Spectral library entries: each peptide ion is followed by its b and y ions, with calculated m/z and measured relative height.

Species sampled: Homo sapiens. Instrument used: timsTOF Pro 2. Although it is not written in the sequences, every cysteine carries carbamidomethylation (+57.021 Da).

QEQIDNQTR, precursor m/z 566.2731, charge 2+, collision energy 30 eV
258.108	17	b2+
276.167	12	y2+
386.167	19	b3+
404.225	12	y3+
499.251	13	b4+
518.268	66	y4+
614.278	14	b5+
633.295	100	y5+
746.379	85	y6+
874.438	58	y7+
957.427	9	b8+
1003.480	18	y8+

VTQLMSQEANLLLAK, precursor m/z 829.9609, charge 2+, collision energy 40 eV
218.150	39	y2+
329.182	50	b3+
331.234	86	y3+
442.266	100	b4+
444.318	79	y4+
557.402	57	y5+
573.307	72	b5+
660.339	28	b6+
671.445	61	y6+
742.482	91	y7+
788.397	56	b7+
871.525	70	y8+
917.440	39	b8+
999.583	69	y9+
1086.615	92	y10+
1102.520	37	b10+
1215.604	9	b11+
1217.656	46	y11+
1328.688	33	b12+
1330.740	53	y12+

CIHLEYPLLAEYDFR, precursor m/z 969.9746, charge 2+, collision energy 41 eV
600.278	100	y4+
729.320	47	y5+
800.357	53	y6+
913.441	90	y7+
1026.508	31	b8+
1026.526	89	y8+
1139.592	68	b9+
1339.672	69	b11+

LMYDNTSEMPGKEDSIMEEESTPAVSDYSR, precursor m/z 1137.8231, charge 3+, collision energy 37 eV
523.222	15	b4+
627.273	56	y5+
894.432	59	y8+
954.387	59	b8+
1036.437	66	b18++
1164.021	80	y21++
1211.554	100	y11+
1340.596	62	y12+

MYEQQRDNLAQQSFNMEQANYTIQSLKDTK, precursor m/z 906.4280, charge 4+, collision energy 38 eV
248.160	40	y2+
295.111	61	b2+
363.187	38	y3+
424.154	64	b3+
466.774	42	y8++
533.225	48	b8++
552.212	34	b4+
589.767	17	b9++
598.830	19	y10++
604.366	42	y5+
625.285	38	b10++
655.851	52	y11++
680.271	45	b5+
689.314	84	b11++
691.370	39	y12++
691.398	56	y6+
753.344	100	b12++
755.399	40	y13++
796.860	67	b13++
819.457	33	y7+
819.920	48	y14++
836.372	25	b6+
870.394	55	b14++
885.441	58	y15++
927.415	70	b15++
932.541	8	y8+
942.462	45	y16++
951.399	8	b7+
992.936	45	b16++
1015.996	48	y17++
1033.589	19	y9+
1059.512	65	y18++
1065.442	33	b8+
1123.542	45	y19++
1178.526	33	b9+
1187.571	17	y20++
1196.652	39	y10+
1249.563	18	b10+
1279.631	33	y22++
1381.732	30	y12+
1510.169	54	b25++